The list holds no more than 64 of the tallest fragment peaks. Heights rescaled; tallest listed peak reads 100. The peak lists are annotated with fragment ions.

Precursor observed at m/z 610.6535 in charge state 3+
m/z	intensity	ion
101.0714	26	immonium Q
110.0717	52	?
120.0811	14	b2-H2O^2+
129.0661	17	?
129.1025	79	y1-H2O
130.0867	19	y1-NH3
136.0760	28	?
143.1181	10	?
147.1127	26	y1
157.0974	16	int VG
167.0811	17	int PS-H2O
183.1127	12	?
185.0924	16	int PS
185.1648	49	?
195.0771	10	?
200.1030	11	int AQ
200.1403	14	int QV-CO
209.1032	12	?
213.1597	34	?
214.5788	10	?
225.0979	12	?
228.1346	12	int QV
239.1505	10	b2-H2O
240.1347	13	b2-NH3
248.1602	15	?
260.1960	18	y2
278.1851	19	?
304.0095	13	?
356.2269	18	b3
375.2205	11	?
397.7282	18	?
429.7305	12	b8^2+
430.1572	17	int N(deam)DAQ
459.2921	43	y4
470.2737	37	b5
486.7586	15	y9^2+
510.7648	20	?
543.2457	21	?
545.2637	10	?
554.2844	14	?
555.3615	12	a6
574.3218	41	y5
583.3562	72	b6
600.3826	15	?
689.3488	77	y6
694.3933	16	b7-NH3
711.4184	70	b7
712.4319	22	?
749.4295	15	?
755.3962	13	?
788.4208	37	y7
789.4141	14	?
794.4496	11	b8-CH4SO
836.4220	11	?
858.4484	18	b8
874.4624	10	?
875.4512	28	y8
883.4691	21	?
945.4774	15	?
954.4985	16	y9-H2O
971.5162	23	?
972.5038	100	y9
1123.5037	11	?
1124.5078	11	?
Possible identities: {"KQVGGIQM(ox)PSVN(deam)DAQIK": "99%"}
Explained intensity: 62% | Bond coverage: 12 of 16 | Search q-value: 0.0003

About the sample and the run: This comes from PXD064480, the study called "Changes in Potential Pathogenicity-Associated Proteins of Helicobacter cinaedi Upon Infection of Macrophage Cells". Sampled organism(s): Helicobacter cinaedi CCUG 18818 = ATCC BAA-847. Bacterial cells lysed in SDS/urea, reduced with DTT, alkylated with iodoacetamide, trypsin digested, StageTip desalted; nanoLC on 50 cm C18 column, Q Exactive HF-X DDA top-15 HCD; Mascot and X! Tandem search. Sample conditions: strain: ATCC BAA-847. Protein cleavage by trypsin.